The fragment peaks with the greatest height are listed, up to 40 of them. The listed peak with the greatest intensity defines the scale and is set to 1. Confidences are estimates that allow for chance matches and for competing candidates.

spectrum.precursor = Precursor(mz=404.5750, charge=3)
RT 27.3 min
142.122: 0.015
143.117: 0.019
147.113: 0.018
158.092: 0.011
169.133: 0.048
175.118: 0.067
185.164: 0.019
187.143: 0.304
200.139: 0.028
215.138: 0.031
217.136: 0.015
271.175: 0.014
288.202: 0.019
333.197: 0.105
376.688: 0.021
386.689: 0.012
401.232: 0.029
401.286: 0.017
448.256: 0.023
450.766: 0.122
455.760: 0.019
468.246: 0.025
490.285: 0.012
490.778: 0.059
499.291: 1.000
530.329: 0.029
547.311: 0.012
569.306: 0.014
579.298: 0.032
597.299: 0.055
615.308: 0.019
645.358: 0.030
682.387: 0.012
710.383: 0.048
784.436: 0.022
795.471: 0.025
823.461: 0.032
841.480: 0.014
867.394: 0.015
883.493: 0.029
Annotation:
y8²⁺: 499.291
a2: 187.143
y7²⁺: 450.766
y8³⁺: 333.197
y1: 175.118
y8-NH3²⁺: 490.778
PVRDE internal: 597.299
PVRDEI internal: 710.383
b2: 215.138
y5: 645.358
y4: 530.329
y6²⁺: 401.232
y7-NH3: 883.493
y6-NH3: 784.436
y2: 288.202
y3: 401.286
y2-NH3: 271.175
b6: 682.387
y8-H2O²⁺: 490.285
y1-NH3: 158.092
Peptide call: TLPVRDEILR [0.99]
Modifications: none
Formula: C53H94N16O16
Theoretical neutral mass: 1210.7034 Da
Precursor mass error: -0.2 ppm
Backbone bonds with an ion: 8 of 9
Order not fixed by the main ion series: T1-L2

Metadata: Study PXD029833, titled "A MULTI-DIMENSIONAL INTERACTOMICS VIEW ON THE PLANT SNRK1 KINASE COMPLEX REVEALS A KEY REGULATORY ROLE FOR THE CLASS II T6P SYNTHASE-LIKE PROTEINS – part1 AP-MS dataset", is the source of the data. This sample is of Arabidopsis thaliana origin. Proteolytic enzyme: trypsin.